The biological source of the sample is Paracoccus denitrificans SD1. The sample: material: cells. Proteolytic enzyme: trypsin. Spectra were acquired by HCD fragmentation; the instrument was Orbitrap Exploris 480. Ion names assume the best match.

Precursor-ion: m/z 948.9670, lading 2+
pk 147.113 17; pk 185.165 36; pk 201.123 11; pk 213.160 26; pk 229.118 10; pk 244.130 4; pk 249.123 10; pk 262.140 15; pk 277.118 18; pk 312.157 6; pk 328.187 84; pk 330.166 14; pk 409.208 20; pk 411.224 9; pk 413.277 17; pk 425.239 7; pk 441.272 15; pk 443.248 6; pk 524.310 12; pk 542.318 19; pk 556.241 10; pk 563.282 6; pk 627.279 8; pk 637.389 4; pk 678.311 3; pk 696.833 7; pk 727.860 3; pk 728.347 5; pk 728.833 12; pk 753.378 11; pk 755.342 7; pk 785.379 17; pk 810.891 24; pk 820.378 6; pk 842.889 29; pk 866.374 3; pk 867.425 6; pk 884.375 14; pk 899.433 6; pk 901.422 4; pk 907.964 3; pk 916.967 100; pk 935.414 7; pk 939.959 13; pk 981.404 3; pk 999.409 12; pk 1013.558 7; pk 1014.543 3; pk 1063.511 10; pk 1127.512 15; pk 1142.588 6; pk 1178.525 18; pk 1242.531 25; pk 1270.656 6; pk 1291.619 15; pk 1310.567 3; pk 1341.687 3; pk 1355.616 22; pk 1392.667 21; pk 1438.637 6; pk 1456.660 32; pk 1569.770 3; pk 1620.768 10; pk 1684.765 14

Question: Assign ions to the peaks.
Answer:
147.113 → y1+ +K
262.140 → y2+ +D
409.208 → y3+ +F
556.241 → y4+ +M[Oxidation]
627.279 → y5+ +A
755.342 → y6+ +Q
884.375 → y7+ +E
999.409 → y8+ +D
1127.512 → y9+ +K
1242.531 → y10+ +D
1355.616 → y11+ +L
678.311 → y11++
1456.660 → y12+ +T
728.833 → y12++
785.379 → y13++ +I
1684.765 → y14+ +D
842.889 → y14++
899.433 → y15++ +I
213.160 → b2+ +VI
328.187 → b3+ +D
441.272 → b4+ +I
542.318 → b5+ +T
1013.558 → b9+
1142.588 → b10+ +E
1270.656 → b11+ +Q
1341.687 → b12+ +A
244.130 → y2-H2O+
820.378 → y7-CH4SO+
866.374 → y7-H2O+
935.414 → y8-CH4SO+
981.404 → y8-H2O+
1063.511 → y9-CH4SO+
1178.525 → y10-CH4SO+
1291.619 → y11-CH4SO+
1392.667 → y12-CH4SO+
1438.637 → y12-H2O+
696.833 → y12-CH4SO++
753.378 → y13-CH4SO++
1620.768 → y14-CH4SO+
810.891 → y14-CH4SO++
524.310 → b5-H2O+
637.389 → b6-H2O+
563.282 → b10-NH3++
185.165 → a2+
413.277 → a4+
916.967 → precursor-CH4SO++
939.959 → precursor-H2O++
201.123 → int. ID-CO
229.118 → int. ID
312.157 → int. DIT-H2O
330.166 → int. DIT
443.248 → int. IDIT

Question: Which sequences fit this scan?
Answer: VIDITLDKDEQAM[Oxidation]FDK (confidence 99%)

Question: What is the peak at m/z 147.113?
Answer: The peak at m/z 147.113 belongs to y1+, i.e. the last residue (K), charge 1+.

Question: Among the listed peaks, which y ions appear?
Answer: y1, y2, y3, y4, y5, y6, y7, y8, y9, y10, y11, y12, y13, y14 and y15.